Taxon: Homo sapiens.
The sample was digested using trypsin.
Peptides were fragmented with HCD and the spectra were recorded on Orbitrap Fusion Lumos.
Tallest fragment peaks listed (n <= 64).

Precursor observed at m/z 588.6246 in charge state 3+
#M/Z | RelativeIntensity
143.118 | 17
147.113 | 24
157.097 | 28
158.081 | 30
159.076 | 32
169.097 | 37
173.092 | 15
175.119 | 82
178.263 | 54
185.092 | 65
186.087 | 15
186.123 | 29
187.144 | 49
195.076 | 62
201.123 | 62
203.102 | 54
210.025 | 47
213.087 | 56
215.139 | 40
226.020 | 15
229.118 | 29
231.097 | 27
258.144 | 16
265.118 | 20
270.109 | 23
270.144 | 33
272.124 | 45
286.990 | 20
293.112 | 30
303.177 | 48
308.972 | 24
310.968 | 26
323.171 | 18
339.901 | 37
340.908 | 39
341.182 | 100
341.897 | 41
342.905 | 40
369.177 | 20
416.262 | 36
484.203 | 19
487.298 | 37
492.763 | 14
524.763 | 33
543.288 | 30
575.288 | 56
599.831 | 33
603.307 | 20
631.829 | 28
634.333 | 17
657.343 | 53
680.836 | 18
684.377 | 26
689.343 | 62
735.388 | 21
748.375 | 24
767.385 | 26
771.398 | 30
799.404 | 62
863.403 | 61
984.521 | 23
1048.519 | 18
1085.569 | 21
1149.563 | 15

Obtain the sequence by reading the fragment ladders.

The 3+ precursor ion, m/z 588.6246, has neutral mass 1762.852 Da.

From the C-terminus, the y series, with water plus one proton (19.018) as its origin:
y1 175.119: +156.101 = R
y2 303.177: +128.058 = Q
y3 416.262: +113.085 = L/I
y4 487.298: +71.036 = A
y5 634.333: +147.035 = M(+15.99)
y6 748.375: +114.042 = N
y7 863.403: +115.028 = D
y8 1048.519: +185.116 = K(+57.02)
y9 1149.563: +101.044 = T
Intact peptide (MH+) less the final y ion: 614.30 = a gap of unknown composition

These steps get as far as [614.30 Da]TK[+57.0215]DNM[+15.9949]ALQR, leaving the gaps open. Read L as L or I.

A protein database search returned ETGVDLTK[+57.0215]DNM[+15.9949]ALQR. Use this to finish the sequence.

ETGVDL weighs 614.291, for the gap of 614.30.
The peptide's calculated mass is 1762.852 Da.

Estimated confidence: 90%
Ion assignments: [(175.119, "y1"), (303.177, "y2"), (416.262, "y3"), (487.298, "y4"), (634.333, "y5"), (748.375, "y6"), (863.403, "y7"), (1048.519, "y8"), (524.763, "y8++"), (1149.563, "y9"), (575.288, "y9++"), (631.829, "y10++"), (689.343, "y11++"), (767.385, "y13++"), (231.097, "b2"), (684.377, "y6-CH4SO"), (799.404, "y7-CH4SO"), (984.521, "y8-CH4SO"), (492.763, "y8-CH4SO++"), (1085.569, "y9-CH4SO"), (543.288, "y9-CH4SO++"), (599.831, "y10-CH4SO++"), (657.343, "y11-CH4SO++"), (680.836, "y11-NH3++"), (735.388, "y13-CH4SO++"), (213.087, "b2-H2O"), (270.109, "b3-H2O"), (369.177, "b4-H2O"), (484.203, "b5-H2O"), (203.102, "a2"), (258.144, "int TGV"), (272.124, "int GVD")]